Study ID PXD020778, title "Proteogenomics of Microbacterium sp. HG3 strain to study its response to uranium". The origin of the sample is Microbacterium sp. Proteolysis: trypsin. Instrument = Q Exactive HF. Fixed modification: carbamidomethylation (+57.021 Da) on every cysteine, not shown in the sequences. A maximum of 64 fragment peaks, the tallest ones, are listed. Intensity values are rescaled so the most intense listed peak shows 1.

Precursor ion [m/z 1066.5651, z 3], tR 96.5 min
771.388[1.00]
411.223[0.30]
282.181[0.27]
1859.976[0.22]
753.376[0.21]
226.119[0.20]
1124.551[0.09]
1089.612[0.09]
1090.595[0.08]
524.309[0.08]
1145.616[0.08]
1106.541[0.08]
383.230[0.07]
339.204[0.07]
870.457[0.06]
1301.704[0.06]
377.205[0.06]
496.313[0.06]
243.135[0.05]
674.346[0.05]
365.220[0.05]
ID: TIPALELNDGNSIPQLGYGVFKVPPAETEK, probability 90%
Modified residues: none
Monoisotopic mass: 3196.6656 Da
Error: +2.5 ppm
Cleavages seen: 9 of 29
Precursor neutral mass: 3196.673 Da
Fragment ions: 226.119 is internal PQ; 243.135 is internal LE; 282.181 is internal IPA; 339.204 is internal IPQ; 365.220 is b4-H2O+; 377.205 is y3+; 383.230 is b4+; 411.223 is internal PALE; 496.313 is b5+; 524.309 is internal PALEL; 674.346 is y6+; 753.376 is y7-H2O+; 771.388 is y7+; 870.457 is y8+; 1145.616 is y10+; 1301.704 is y12+; 1859.976 is y17+